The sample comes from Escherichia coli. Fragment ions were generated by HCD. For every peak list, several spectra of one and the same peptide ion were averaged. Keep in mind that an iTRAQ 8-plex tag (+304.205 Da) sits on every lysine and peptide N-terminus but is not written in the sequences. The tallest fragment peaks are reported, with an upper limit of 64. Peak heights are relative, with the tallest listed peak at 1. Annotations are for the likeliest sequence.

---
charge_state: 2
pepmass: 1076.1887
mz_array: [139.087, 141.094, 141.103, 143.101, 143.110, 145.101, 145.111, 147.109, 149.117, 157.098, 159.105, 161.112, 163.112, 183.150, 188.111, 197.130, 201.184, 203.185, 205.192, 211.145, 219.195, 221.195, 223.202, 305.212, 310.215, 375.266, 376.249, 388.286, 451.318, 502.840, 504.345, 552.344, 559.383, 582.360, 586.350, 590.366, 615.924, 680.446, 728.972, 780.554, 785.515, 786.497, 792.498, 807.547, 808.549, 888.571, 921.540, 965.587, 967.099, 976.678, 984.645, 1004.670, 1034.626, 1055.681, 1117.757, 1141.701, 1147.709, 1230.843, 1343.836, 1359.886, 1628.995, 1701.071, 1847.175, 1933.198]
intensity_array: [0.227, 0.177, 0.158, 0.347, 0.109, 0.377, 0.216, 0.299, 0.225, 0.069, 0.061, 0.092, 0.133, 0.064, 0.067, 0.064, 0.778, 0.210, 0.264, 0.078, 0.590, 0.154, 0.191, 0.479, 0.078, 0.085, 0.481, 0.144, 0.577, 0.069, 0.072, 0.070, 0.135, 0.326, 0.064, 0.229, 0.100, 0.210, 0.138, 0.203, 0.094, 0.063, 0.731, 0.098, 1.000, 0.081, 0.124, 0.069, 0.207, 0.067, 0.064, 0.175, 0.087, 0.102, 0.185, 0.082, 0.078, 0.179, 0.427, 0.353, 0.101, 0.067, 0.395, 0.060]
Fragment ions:
451.32  y1
582.36  y2
792.50  y4
921.54  y5
1034.63  y6
1147.71  y7
1343.84  y9
888.57  y10^2+
376.25  b1
808.55  b2
1004.67  b4
1117.76  b5
559.38  b5^2+
1230.84  b6
615.92  b6^2+
1359.89  b7
680.45  b7^2+
728.97  b8^2+
785.52  b9^2+
1701.07  b10
780.55  a2
976.68  a4
183.15  int(PI-CO)
197.13  int(PV)
211.15  int(PI)
310.22  int(PVL)
552.34  int(PVLLE)
305.21  cleaved tag
Peptide call: AKPVLLEPIMK [firm]
PTMs: only the fixed ones
Molecular formula: C79[13C]21H175N22[15N]3O23S
Theoretical neutral mass: 2150.3629 Da
Share of listed intensity explained: 50%
Backbone bonds with an ion: 9 of 10
Residues whose order the peaks leave open: P3-V4